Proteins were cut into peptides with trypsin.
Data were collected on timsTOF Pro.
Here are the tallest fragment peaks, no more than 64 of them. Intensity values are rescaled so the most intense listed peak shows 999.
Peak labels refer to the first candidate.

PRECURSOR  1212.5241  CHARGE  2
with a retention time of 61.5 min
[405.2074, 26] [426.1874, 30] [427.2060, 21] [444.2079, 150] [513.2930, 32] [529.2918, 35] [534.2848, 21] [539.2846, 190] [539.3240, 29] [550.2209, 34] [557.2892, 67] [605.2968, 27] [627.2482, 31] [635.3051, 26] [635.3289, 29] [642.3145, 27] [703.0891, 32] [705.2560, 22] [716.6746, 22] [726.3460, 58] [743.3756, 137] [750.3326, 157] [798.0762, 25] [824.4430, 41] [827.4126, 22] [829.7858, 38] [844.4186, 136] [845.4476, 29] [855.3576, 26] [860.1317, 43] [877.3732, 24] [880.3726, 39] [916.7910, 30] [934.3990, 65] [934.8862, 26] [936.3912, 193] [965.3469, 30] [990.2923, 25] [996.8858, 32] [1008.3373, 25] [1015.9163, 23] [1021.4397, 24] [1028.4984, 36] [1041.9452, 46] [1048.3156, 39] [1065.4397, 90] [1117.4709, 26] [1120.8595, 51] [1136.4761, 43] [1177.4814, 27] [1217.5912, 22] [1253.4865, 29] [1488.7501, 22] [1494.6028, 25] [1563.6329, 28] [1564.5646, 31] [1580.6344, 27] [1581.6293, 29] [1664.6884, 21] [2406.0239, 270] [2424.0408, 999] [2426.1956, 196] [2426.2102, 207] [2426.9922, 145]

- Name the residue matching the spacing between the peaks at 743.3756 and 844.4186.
  Observed difference: 101.0430. Matching residue: threonine (T). Residue mass: 101.0477.

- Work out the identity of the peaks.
  2424.04,p
936.39,y(8)
539.28,b(5)-H2O
750.33,y(6)
444.21,b(4)
743.38,b(6)
844.42,b(7)
1065.44,y(9)
557.29,b(5)
934.40,y(16)(2+)
726.35,b(6)-NH3
1136.48,y(10)
1581.63,y(14) M+1
1563.63,y(14)-NH3
1580.63,y(14)
405.21,y(3)
635.31,y(5)

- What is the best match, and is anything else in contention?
  1. DNLTLWTSDNQAEGEDTEETR [near certain]

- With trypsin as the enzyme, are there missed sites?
  Missed sites: 0.

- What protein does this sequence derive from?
  14-3-3 domain-containing protein (LOC116066583, A0A8C9Y0Y8, Sander lucioperca), residues 226 to 246.